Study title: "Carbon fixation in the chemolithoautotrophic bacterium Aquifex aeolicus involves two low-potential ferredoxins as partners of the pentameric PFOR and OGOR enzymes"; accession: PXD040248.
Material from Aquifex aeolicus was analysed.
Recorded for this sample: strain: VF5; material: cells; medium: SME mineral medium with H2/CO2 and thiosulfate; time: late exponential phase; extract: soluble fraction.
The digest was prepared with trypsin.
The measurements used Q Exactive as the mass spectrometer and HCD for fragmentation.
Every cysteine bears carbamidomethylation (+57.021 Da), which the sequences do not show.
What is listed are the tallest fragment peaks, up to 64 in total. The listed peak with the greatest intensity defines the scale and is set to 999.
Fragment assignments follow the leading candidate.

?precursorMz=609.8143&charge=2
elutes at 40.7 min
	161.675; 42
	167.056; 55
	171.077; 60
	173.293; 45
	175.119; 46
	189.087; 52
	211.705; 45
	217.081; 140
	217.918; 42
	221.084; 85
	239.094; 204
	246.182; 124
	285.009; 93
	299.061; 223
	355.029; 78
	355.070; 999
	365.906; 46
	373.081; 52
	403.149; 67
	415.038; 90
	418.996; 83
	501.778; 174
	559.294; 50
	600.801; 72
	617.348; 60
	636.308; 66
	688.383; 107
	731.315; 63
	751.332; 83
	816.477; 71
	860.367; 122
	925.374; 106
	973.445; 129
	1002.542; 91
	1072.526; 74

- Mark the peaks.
  246.182,y_2 +VK
617.348,y_5 +EEI
688.383,y_6 +A
816.477,y_7 +K
1002.542,y_9 +AD
501.778,y_9(2+)
559.294,y_10(2+) +D
217.081,b_2 +TD
403.149,b_4 +AD
731.315,b_7 +KAE
860.367,b_8 +E
973.445,b_9 +I
1072.526,b_10 +V
189.087,a_2
600.801,precursor-H2O(2+)

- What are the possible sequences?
  TDADKAEEIVK (99%)

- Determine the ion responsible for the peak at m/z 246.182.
  m/z 246.182 represents y_2, namely the last 2 residues (VK), charge 1+.

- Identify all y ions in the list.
  y2, y5, y6, y7, y9 and y10.

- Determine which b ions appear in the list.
  b2, b4, b7, b8, b9 and b10.